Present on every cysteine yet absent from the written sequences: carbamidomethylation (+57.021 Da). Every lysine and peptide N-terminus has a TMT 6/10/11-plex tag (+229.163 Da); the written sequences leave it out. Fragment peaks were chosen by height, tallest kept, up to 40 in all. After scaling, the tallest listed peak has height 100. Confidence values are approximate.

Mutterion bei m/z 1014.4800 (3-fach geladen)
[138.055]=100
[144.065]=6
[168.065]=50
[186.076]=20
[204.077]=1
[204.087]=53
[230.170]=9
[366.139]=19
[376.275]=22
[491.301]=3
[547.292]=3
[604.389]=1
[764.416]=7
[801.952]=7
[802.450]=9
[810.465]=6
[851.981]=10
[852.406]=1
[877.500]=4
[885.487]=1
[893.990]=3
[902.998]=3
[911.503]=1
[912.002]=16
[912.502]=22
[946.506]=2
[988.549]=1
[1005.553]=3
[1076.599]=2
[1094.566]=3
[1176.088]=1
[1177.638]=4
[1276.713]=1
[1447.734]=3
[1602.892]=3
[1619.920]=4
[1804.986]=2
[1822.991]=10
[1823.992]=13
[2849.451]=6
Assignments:
376.28 → y1+ +K
491.30 → y2+ +D
604.39 → y3+ +I
764.42 → y4+ +C
877.50 → y5+ +I
1005.55 → y6+ +Q
1076.60 → y7+ +A
1177.64 → y8+ +T
1276.71 → y9+ +V
138.06 → HexNAc fragment oxonium
144.07 → HexNAc fragment oxonium
168.07 → HexNAc-2H2O oxonium
186.08 → HexNAc-H2O oxonium
204.09 → HexNAc oxonium
366.14 → HexHexNAc oxonium
810.47 → Y0++
912.00 → Y1++
1094.57 → Y3++
1619.92 → Y0+
1822.99 → Y1+
230.17 → tag ion
912.50 → Y1++ 13C
1823.99 → Y1+ 13C
Leading candidate: N(HexNAc3Hex5)VTAQICIDK at M+2
Match probability: 90%
Modifications: an N-glycan of composition HexNAc3Hex5 on N1
Monoisotopic mass: 3038.4141 Da
Share of listed intensity explained: 87%
Cleavages seen: 9 of 9
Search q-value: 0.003
Source protein: Collagen alpha-1(VI) chain (COL6A1, P12109)
Position in protein: 804-813
Measured neutral mass: 3040.418 Da (M+2 peak)

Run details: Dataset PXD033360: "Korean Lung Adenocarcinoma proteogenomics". Sample: Homo sapiens. Conditions of this sample: material: lung tissue; clinical group: never-smoker lung adenocarcinoma without EGFR or ALK alteration; extract: tryptic peptides, high-pH reversed-phase fraction, global proteome; fraction: 18. The proteins underwent trypsin digestion. Data were collected with HCD fragmentation on Q Exactive.